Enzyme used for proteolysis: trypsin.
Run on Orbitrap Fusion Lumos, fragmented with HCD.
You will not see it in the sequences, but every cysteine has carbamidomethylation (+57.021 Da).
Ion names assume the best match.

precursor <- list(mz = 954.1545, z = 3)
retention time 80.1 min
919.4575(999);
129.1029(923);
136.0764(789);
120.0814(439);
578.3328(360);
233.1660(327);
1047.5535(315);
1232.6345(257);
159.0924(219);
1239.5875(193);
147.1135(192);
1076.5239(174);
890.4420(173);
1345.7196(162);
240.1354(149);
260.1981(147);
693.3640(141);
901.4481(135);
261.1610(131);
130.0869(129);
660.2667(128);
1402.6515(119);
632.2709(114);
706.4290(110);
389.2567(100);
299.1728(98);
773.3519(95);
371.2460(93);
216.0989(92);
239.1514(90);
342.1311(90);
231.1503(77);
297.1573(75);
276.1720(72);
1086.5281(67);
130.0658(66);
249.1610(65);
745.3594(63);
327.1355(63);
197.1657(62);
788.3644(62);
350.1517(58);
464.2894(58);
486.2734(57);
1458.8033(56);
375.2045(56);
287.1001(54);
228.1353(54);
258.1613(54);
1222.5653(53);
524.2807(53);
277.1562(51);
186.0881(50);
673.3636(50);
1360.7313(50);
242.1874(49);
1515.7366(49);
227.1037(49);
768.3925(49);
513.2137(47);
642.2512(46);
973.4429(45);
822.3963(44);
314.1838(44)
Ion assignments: 147.11 (y1) | 260.20 (y2) | 464.29 (y4) | 261.16 (y5^2+) | 578.33 (y6) | 693.36 (y7) | 822.40 (y8) | 919.46 (y9) | 1047.55 (y10) | 524.28 (y10^2+) | 1232.63 (y12) | 1345.72 (y13) | 673.36 (y13^2+) | 1458.80 (y14) | 276.17 (b2) | 389.26 (b3) | 890.44 (b8) | 1076.52 (b9) | 1239.59 (b10) | 1402.65 (b11) | 1515.74 (b12) | 129.10 (y1-H2O) | 130.09 (y1-NH3) | 242.19 (y2-H2O) | 901.45 (y9-H2O) | 258.16 (b2-H2O) | 371.25 (b3-H2O) | 486.27 (b4-NH3) | 1222.57 (b10-NH3) | 186.09 (internal-GQ) | 216.10 (internal-NT) | 227.10 (internal-PE) | 228.14 (internal-LN) | 249.16 (internal-YI-CO) | 277.16 (internal-YI) | 287.10 (internal-NGD) | 299.17 (internal-LGQ) | 314.18 (internal-GQK) | 327.14 (internal-YY) | 342.13 (internal-PED) | 350.15 (internal-WY) | 375.20 (internal-FLN) | 513.21 (internal-WYY) | 120.08 (Imm-F) | 136.08 (Imm-Y) | 159.09 (Imm-W)
Potential peptides:
* KFLNTNGDWYYILGQKPEDGGGFLK	99%
PTMs: none; Molecular formula: C134H194N32O38; Monoisotopic mass: 2859.4232 Da; Error: +6.5 ppm; Observed mass: 2859.442 Da; Peptide ends: one end was not made by the enzyme